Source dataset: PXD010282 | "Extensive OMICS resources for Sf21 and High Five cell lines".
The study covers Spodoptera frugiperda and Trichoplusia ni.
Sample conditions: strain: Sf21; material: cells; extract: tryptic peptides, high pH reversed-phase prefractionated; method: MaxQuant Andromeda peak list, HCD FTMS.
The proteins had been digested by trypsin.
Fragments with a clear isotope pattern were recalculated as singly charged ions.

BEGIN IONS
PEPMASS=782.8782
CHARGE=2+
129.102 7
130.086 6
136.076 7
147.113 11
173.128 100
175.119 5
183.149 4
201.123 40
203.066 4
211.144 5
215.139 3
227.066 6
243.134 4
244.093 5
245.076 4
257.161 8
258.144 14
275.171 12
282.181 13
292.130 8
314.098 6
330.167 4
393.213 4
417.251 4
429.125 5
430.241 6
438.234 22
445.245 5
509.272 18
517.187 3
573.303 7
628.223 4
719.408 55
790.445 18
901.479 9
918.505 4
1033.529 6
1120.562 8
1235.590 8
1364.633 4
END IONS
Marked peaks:
y1	147.11
y2	275.17
y3	438.23
y4	509.27
y6	719.41
y7	790.45
y8	918.51
y9	1033.53
y10	1120.56
y11	1235.59
y12	1364.63
b2	201.12
b3	330.17
y1-H2O	129.10
y1-NH3	130.09
y2-H2O	257.16
y2-NH3	258.14
y8-NH3	901.48
a2	173.13
int(PL-CO)	183.15
int(DS)	203.07
int(PL)	211.14
int(LE-CO)	215.14
int(ED-H2O)	227.07
int(LE)	243.13
int(DQ)	244.09
int(ED)	245.08
int(APL)	282.18
int(YQ)	292.13
int(PLAY)	445.25
int(PLAYQ)	573.30
Y immonium	136.08
Match: SLEDSDQAPLAYQK
Chance of being right: 0.99
Mods: none
Molecular formula: C67H105N17O26
Error: +0.1 ppm
Backbone bonds with an ion: 11 of 13
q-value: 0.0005
Observed mass: 1563.742 Da